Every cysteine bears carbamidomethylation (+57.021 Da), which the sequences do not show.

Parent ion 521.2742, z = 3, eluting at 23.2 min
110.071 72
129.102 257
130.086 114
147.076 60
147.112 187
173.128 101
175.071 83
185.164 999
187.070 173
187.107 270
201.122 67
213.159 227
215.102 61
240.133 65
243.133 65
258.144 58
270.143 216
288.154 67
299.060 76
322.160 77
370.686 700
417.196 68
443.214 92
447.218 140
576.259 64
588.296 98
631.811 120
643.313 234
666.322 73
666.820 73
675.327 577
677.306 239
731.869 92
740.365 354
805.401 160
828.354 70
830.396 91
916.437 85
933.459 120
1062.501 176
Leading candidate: VISSIEQKTEGNEK 99%
Modified residues: none
Formula: C65H112N18O26
Calculated mass: 1560.7995 Da
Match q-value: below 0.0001
Protein match: Tyrosine 3-monooxygenase/tryptophan 5-monooxygenase activation protein beta (YWHAB, A0A671UQC4)
Position in protein: 61-74
Organism: Sparus aurata
Observed mass: 1560.801 Da
Residues whose order the peaks leave open: G11-E13
Marked peaks:
y1-18 129.102
y1-17 130.086
int(SS-28) 147.076
y1 147.112
int(IS-28) 173.128
int(SS) 175.071
a2 185.164
int(EG) 187.070
int(IS) 201.122
b2 213.159
int(IE) 243.133
y2-18 258.144
int(ISS-18) 270.143
int(ISS) 288.154
int(SSIE) 417.196
y4 447.218
y5 576.259
y10^2 588.296
y11^2 631.811
y12-18^2 666.322
y12-17^2 666.820
y12^2 675.327
y6 677.306
y13^2 731.869
y7 805.401
y8-17 916.437
y8 933.459
y9 1062.501

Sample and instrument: Taxonomy: Sparus aurata. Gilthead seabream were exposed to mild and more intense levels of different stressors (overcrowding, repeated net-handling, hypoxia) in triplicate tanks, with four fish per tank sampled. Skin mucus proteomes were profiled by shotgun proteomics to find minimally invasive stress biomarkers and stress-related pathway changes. Sample details: material: skin mucus; treatment: hypoxia. Digestion was done with trypsin. Measured on Q Exactive.